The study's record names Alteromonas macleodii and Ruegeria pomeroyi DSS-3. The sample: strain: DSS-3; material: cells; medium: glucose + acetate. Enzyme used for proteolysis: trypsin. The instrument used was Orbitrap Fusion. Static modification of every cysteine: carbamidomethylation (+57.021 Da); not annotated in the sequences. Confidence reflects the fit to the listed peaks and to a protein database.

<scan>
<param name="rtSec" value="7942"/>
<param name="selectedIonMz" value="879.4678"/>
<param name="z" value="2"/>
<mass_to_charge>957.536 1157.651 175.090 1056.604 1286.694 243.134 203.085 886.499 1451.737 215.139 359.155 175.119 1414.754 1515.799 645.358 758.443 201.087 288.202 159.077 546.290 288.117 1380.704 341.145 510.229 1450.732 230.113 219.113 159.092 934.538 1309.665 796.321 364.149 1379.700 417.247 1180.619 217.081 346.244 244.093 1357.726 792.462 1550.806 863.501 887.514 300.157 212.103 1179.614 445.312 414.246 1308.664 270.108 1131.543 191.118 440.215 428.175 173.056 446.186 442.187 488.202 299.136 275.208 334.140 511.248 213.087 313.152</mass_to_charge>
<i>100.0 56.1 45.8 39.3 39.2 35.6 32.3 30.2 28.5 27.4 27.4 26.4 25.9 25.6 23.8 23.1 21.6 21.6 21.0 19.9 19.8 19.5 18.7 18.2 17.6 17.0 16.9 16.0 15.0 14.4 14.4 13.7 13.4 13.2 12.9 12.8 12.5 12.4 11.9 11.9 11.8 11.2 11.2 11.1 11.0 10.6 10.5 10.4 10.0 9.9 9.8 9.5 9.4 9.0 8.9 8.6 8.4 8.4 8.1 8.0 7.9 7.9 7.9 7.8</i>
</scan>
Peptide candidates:
- IETGAETVAQLVEELR (99%)
Formula: C75H128N20O28 | Share of listed intensity explained: 54% | Bonds covered: 14 of 15 | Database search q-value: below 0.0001 | Organism: Ruegeria pomeroyi | Precursor neutral mass: 1756.921 Da
Matched peaks: internal TG (159.077); y(1) (175.119); internal AE (201.087); internal TGA-H2O (212.103); a(2) (215.139); internal TGA (230.113); b(2) (243.134); internal ETG-H2O (270.108); internal ETG (288.117); y(2) (288.202); internal ETGA (359.155); y(3) (417.247); y(4) (546.290); y(5) (645.358); y(6) (758.443); y(7) (886.499); y(8) (957.536); y(9) (1056.604); y(10) (1157.651); y(11) (1286.694); y(12) (1357.726); y(13) (1414.754); y(14) (1515.799)